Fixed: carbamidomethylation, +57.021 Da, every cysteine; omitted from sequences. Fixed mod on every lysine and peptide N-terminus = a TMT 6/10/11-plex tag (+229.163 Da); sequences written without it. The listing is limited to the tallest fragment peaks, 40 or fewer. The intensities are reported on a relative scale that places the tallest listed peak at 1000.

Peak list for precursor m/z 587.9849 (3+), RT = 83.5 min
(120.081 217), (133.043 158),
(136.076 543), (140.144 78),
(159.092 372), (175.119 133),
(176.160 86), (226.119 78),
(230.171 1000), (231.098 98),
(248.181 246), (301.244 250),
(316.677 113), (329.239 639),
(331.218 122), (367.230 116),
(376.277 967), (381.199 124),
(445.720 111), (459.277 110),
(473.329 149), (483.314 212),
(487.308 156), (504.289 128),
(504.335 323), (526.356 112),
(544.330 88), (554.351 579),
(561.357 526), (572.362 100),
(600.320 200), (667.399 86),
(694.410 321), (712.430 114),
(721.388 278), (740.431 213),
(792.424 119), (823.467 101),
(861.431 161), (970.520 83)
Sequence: VPGAWTEACGQK (0.99)
Chemical formula: C72[13C]8H126N18[15N]2O22S; Calculated monoisotopic mass: 1760.9285 Da; Share of listed intensity explained: 66%; Measured neutral mass: 1760.933 Da; Stretches of unproven order: P2-G3, T6-E7
Ion assignments: {"immonium C(cam)": 133.043, "immonium W": 159.092, "internal PGA": 226.119, "cleaved tag": 230.171, "internal TE": 231.098, "a1": 301.244, "b1": 329.239, "y1": 376.277, "b3": 483.314, "y2-NH3": 487.308, "y2": 504.335, "a4": 526.356, "y3-NH3": 544.330, "b4": 554.351, "y3": 561.357, "y4": 721.388, "b5": 740.431, "y5": 792.424, "b6-H2O": 823.467, "b7": 970.520}

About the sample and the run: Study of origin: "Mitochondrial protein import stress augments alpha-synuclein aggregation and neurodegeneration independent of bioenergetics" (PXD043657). The sample was prepared from Mus musculus. Sample conditions: material: spinal cord, Triton X-100 insoluble fraction; extract: 0.5% Triton X-100 insoluble fraction. Digestion enzyme: trypsin. The mass spectrometer was Orbitrap Fusion Lumos.